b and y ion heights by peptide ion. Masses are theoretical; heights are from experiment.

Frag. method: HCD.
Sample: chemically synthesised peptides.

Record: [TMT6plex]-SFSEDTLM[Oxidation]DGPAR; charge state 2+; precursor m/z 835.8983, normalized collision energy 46
| 175.119 | 340 | = y1+;
| 246.156 | 20 | = y2+;
| 317.202 | 210 | = b1+;
| 343.209 | 50 | = y3+;
| 400.230 | 1000 | = y4+;
| 464.271 | 110 | = b2+;
| 515.257 | 40 | = y5+;
| 551.303 | 90 | = b3+;
| 680.345 | 100 | = b4+;
| 795.372 | 350 | = b5+;
| 896.420 | 100 | = b6+;
| 1009.504 | 20 | = b7+

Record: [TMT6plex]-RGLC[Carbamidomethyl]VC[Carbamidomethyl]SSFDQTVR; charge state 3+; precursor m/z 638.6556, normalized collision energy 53
| 175.119 | 1000 | = y1+;
| 193.639 | 190 | = b1++;
| 222.150 | 280 | = b2++;
| 274.187 | 150 | = y2+;
| 278.692 | 80 | = b3++;
| 358.707 | 330 | = b4++;
| 375.235 | 90 | = y3+;
| 386.271 | 140 | = b1+;
| 408.242 | 80 | = b5++;
| 443.293 | 70 | = b2+;
| 488.257 | 120 | = b6++;
| 503.294 | 310 | = y4+;
| 531.773 | 50 | = b7++;
| 556.377 | 190 | = b3+;
| 575.289 | 30 | = b8++;
| 618.321 | 60 | = y5+;
| 716.407 | 70 | = b4+;
| 765.389 | 30 | = y6+;
| 815.476 | 20 | = b5+;
| 852.421 | 20 | = y7+;
| 939.453 | 20 | = y8+

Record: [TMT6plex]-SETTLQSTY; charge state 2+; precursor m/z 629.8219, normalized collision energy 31
| 182.081 | 267 | = y1+;
| 283.129 | 178 | = y2+;
| 446.245 | 67 | = b2+;
| 547.292 | 178 | = b3+;
| 611.304 | 67 | = y5+;
| 648.340 | 1000 | = b4+;
| 761.424 | 956 | = b5+;
| 889.483 | 645 | = b6+;
| 976.515 | 178 | = b7+

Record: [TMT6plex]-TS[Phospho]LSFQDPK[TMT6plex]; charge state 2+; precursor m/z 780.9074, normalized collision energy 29
| 331.218 | 50 | = b1+;
| 376.276 | 60 | = y1+;
| 473.328 | 1000 | = y2+;
| 498.216 | 30 | = b2+;
| 588.355 | 30 | = y3+;
| 611.300 | 10 | = b3+;
| 716.414 | 20 | = y4+;
| 863.482 | 20 | = y5+;
| 950.514 | 20 | = y6+;
| 1063.599 | 20 | = y7+;
| 1088.486 | 90 | = b7+

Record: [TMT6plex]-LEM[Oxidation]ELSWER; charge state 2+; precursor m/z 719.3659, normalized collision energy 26
| 175.119 | 1000 | = y1+;
| 343.254 | 420 | = b1+;
| 472.297 | 420 | = b2+;
| 490.241 | 90 | = y3+;
| 577.273 | 120 | = y4+;
| 690.357 | 470 | = y5+;
| 748.375 | 330 | = b4+;
| 819.400 | 100 | = y6+;
| 861.459 | 220 | = b5+;
| 948.491 | 360 | = b6+;
| 966.435 | 160 | = y7+;
| 1095.478 | 190 | = y8+;
| 1134.570 | 150 | = b7+;
| 1263.613 | 440 | = b8+

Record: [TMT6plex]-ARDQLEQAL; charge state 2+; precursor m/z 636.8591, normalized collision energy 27
| 471.764 | 500 | = b6++;
| 535.793 | 750 | = b7++;
| 571.312 | 1000 | = b8++;
| 572.335 | 500 | = b3+

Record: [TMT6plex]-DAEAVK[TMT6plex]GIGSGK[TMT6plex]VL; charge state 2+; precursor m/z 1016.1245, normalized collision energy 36
| 231.170 | 40 | = y2+;
| 345.197 | 330 | = b1+;
| 416.234 | 160 | = b2+;
| 545.277 | 460 | = b3+;
| 588.428 | 80 | = y3+;
| 616.314 | 540 | = b4+;
| 621.877 | 70 | = b8++;
| 645.450 | 170 | = y4+;
| 658.937 | 230 | = y9++;
| 708.471 | 160 | = y10++;
| 715.382 | 390 | = b5+;
| 722.414 | 40 | = b11++;
| 732.482 | 90 | = y5+;
| 743.990 | 350 | = y11++;
| 789.503 | 580 | = y6+;
| 808.511 | 80 | = y12++;
| 844.030 | 1000 | = y13++;
| 901.043 | 930 | = b12++;
| 902.587 | 130 | = y7+;
| 950.577 | 560 | = b13++;
| 959.609 | 930 | = y8+;
| 1072.640 | 350 | = b6+;
| 1129.662 | 200 | = b7+;
| 1242.746 | 190 | = b8+;
| 1299.767 | 90 | = b9+;
| 1316.867 | 350 | = y9+;
| 1386.799 | 50 | = b10+;
| 1415.935 | 100 | = y10+;
| 1486.972 | 90 | = y11+;
| 1616.015 | 50 | = y12+;
| 1687.052 | 100 | = y13+

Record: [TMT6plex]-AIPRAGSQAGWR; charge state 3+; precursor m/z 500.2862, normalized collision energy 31
| 175.119 | 560 | = y1+;
| 301.207 | 130 | = b1+;
| 334.226 | 370 | = b4++;
| 352.677 | 30 | = y6++;
| 369.745 | 30 | = b5++;
| 398.256 | 20 | = b6++;
| 414.291 | 590 | = b2+;
| 416.707 | 20 | = y8++;
| 418.220 | 160 | = y3+;
| 441.772 | 60 | = b7++;
| 489.257 | 320 | = y4+;
| 505.801 | 160 | = b8++;
| 541.319 | 280 | = b9++;
| 543.284 | 150 | = y10++;
| 569.830 | 1000 | = b10++;
| 599.826 | 140 | = y11++;
| 617.315 | 160 | = y5+;
| 662.870 | 630 | = b11++;
| 704.347 | 110 | = y6+;
| 761.369 | 240 | = y7+;
| 832.406 | 420 | = y8+;
| 1138.653 | 90 | = b10+

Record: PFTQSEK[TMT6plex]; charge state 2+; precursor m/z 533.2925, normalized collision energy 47
| 245.128 | 620 | = b2+;
| 346.176 | 120 | = b3+;
| 376.276 | 990 | = y1+;
| 505.318 | 420 | = y2+;
| 592.350 | 1000 | = y3+;
| 720.409 | 230 | = y4+;
| 821.457 | 240 | = y5+;
| 968.525 | 50 | = y6+

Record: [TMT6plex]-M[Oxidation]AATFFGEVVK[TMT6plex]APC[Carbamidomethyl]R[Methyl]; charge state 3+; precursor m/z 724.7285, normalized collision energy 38
| 189.135 | 80 | = y1+;
| 377.206 | 20 | = b1+;
| 437.760 | 20 | = y5++;
| 446.218 | 30 | = y3+;
| 448.243 | 10 | = b2+;
| 487.294 | 20 | = y6++;
| 517.255 | 30 | = y4+;
| 536.829 | 30 | = y7++;
| 620.328 | 20 | = b4+;
| 629.861 | 10 | = y9++;
| 703.395 | 1000 | = y10++;
| 767.396 | 20 | = b5+;
| 776.929 | 30 | = y11++;
| 827.453 | 20 | = y12++;
| 828.465 | 10 | = b11++;
| 862.971 | 30 | = y13++;
| 863.984 | 20 | = b12++;
| 874.513 | 30 | = y5+;
| 898.490 | 60 | = y14++;
| 973.581 | 20 | = y6+;
| 1258.714 | 10 | = y9+

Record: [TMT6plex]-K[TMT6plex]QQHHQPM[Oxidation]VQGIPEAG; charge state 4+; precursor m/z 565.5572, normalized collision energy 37
| 147.076 | 220 | = y2+;
| 276.119 | 30 | = y3+;
| 294.218 | 20 | = b1++;
| 373.172 | 320 | = y4+;
| 373.226 | 40 | = b5+++;
| 415.912 | 390 | = b6+++;
| 422.276 | 30 | = b3++;
| 448.263 | 190 | = b7+++;
| 490.806 | 190 | = b4++;
| 497.275 | 830 | = b8+++;
| 530.298 | 230 | = b9+++;
| 559.335 | 420 | = b5++;
| 572.984 | 250 | = b10+++;
| 587.428 | 20 | = b1+;
| 591.991 | 350 | = b11+++;
| 623.364 | 1000 | = b6++;
| 629.686 | 20 | = b12+++;
| 671.891 | 50 | = b7++;
| 745.409 | 140 | = b8++;
| 794.943 | 80 | = b9++;
| 843.545 | 20 | = b3+;
| 858.972 | 50 | = b10++;
| 887.483 | 100 | = b11++;
| 980.604 | 40 | = b4+;
| 1117.663 | 20 | = b5+;
| 1245.722 | 40 | = b6+